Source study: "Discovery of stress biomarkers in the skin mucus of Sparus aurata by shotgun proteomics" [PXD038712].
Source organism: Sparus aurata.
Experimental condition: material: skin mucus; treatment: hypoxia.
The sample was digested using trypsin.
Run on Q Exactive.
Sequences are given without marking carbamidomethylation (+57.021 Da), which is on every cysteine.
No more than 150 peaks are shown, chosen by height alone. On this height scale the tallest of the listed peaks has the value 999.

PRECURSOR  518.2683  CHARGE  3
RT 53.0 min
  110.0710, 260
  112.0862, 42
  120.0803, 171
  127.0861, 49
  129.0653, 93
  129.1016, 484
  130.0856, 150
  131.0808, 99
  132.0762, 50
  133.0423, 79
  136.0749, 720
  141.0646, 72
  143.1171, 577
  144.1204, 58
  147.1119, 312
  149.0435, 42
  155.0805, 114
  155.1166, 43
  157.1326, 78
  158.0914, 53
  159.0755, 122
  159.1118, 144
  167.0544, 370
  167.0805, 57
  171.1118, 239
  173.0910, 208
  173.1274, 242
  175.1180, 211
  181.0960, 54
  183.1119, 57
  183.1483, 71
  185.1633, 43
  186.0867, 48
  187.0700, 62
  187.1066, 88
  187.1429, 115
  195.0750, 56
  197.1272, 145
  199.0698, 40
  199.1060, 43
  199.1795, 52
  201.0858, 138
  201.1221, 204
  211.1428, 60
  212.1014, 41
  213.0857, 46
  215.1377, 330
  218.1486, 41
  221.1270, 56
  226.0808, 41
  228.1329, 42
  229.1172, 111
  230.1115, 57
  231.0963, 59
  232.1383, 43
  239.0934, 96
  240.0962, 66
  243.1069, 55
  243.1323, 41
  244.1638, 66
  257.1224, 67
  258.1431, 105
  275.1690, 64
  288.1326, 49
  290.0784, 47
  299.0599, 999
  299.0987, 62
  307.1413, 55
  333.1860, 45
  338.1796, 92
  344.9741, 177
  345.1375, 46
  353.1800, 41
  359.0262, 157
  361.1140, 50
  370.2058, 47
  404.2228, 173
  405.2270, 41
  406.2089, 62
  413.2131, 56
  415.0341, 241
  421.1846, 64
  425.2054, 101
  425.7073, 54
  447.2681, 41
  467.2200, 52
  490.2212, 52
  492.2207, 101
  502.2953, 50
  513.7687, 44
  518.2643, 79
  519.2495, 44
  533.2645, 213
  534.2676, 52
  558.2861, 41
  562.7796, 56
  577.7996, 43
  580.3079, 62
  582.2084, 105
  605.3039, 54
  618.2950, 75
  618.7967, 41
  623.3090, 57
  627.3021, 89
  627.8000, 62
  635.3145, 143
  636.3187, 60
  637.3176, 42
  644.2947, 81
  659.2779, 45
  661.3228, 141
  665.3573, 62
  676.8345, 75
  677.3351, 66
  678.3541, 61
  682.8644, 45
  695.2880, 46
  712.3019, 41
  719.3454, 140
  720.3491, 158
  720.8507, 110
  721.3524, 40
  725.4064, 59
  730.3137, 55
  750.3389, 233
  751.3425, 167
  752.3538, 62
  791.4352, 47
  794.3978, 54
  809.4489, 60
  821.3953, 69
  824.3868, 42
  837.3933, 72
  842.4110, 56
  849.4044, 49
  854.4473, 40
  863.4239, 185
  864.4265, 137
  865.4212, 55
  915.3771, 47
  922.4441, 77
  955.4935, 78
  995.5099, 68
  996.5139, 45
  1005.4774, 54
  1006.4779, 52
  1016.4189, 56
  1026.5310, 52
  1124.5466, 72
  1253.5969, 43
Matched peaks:
- 136.07: immonium Y
- 173.13: a2+
- 175.12: y1+
- 201.12: b2+
- 720.35: y12++
- 720.85: y12++ isotope
- 338.18: y2+
- 627.30: y10++
- 518.26: p+++
- 618.30: y10-H2O++
- 676.83: y11++
- 1124.55: y9+
- 995.51: y8+
- 677.34: y11++ isotope
- 580.31: y4+
- 627.80: y10++ isotope
- 809.45: y6+
- 183.11: b2-H2O+
- 562.78: y9++
- 158.09: y1-NH3+
- 467.22: y3+
- 791.44: y6-H2O+
- 996.51: y8+ isotope
- 1253.60: y10+
- 112.09: immonium R-NH3
- 618.80: y10-H2O++ isotope
- 721.35: y12++ 2nd isotope
Match: ISVEEGETKIEYR (prob. 0.99)
Precursor error: +3.2 ppm
Intensity explained: 19%
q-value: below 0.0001
Protein match: rRNA 2'-O-methyltransferase fibrillarin (FBL, A0A671TUD9)
Position in protein: 119-131
Neutral mass: 1551.783 Da
Order not shown by the fragments: G6-E7, T8-K9